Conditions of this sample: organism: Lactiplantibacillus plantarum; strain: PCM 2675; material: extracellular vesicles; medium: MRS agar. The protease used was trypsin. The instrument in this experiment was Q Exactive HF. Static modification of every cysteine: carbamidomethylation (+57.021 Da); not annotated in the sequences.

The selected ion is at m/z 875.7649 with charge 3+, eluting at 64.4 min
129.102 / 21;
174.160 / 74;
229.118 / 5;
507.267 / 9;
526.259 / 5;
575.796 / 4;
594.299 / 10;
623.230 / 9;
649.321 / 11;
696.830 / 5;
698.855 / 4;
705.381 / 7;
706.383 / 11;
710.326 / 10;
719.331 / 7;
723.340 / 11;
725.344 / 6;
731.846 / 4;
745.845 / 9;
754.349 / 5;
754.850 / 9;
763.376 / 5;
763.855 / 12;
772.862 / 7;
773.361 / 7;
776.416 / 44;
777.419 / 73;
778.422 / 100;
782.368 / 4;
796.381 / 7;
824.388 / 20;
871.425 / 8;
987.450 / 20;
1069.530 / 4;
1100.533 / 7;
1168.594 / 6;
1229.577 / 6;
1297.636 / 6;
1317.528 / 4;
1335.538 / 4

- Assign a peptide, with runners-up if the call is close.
  EVLDSRGNPTVEVELYTESGAFGR
P(correct): 99%

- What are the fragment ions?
  229.118 b2, 507.267 y5, 575.796 b11-H2O(2+), 594.299 y6, 649.321 b12(2+), 698.855 b13(2+), 723.340 y7, 763.376 b14(2+), 824.388 y8, 871.425 b8, 987.450 y9, 1069.530 b10, 1100.533 y10, 1168.594 b11, 1229.577 y11, 1297.636 b12

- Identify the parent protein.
  Enolase 1 (eno1, Q88YH3, Lactiplantibacillus plantarum), residues 11 to 34 (other genes whose proteins hold it: 1).

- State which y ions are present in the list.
  y5, y6, y7, y8, y9, y10 and y11.

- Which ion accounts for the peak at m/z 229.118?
  The ion observed at m/z 229.118 is b2. It represents the first 2 residues (EV), charge 1+.

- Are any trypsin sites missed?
  1 missed: after R6.